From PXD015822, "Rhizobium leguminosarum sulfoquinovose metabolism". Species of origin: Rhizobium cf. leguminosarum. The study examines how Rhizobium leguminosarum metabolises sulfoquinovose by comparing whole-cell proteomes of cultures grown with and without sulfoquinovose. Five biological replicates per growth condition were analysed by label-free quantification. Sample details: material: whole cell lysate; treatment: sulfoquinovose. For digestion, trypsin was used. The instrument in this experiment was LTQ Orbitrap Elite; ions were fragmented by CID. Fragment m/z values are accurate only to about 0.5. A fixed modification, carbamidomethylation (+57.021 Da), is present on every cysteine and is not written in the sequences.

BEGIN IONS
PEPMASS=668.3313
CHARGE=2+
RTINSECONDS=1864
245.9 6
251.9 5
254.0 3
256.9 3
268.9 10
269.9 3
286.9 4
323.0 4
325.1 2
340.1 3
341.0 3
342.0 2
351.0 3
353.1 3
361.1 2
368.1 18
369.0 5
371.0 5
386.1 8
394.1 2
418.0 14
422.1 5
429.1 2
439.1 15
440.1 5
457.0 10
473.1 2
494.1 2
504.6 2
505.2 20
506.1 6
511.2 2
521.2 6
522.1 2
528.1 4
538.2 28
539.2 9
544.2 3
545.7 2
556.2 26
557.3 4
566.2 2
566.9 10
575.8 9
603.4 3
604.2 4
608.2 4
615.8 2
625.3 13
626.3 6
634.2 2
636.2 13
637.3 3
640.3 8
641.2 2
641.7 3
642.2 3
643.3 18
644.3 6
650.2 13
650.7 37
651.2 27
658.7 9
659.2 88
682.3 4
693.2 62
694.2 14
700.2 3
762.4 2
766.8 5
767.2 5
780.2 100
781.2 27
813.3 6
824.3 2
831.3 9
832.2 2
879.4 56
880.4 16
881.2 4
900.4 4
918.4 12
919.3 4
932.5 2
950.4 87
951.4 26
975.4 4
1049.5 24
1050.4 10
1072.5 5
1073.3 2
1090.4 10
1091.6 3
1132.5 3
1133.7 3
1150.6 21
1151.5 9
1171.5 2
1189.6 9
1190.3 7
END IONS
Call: GQTVAVSGMSGDVK (prob. 99%)
Modified residues: none; Formula: C54H94N16O21S; Precursor mass error: -1.5 ppm; Bond coverage: 12 of 13; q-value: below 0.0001
Annotated peaks:
ion	m/z
y3	361.1
y4	418.0
y5	505.2
y6	636.2
y7	693.2
y8	780.2
y9	879.4
y10	950.4
y11	1049.5
y12	1150.6
y12(2+)	575.8
b4	386.1
b5	457.0
b6	556.2
b7	643.3
b8	700.2
b9	831.3
b10	918.4
b11	975.4
b12	1090.4
b13	1189.6
y8-18	762.4
y12-18	1132.5
y12-18(2+)	566.9
b4-18	368.1
b5-18	439.1
b6-18	538.2
b7-18	625.3
b8-18	682.3
b9-18	813.3
b10-18	900.4
b12-18	1072.5
b13-18	1171.5
a5	429.1
prec-18(2+)	659.2
y5 M+1	506.1
b6 M+1	557.3
y6 M+1	637.3
b7 M+1	644.3
y7 M+1	694.2
y8 M+1	781.2
b9 M+1	832.2
y9 M+1	880.4
b10 M+1	919.3
y10 M+1	951.4
y11 M+1	1050.4
b12 M+1	1091.6
y12 M+1	1151.5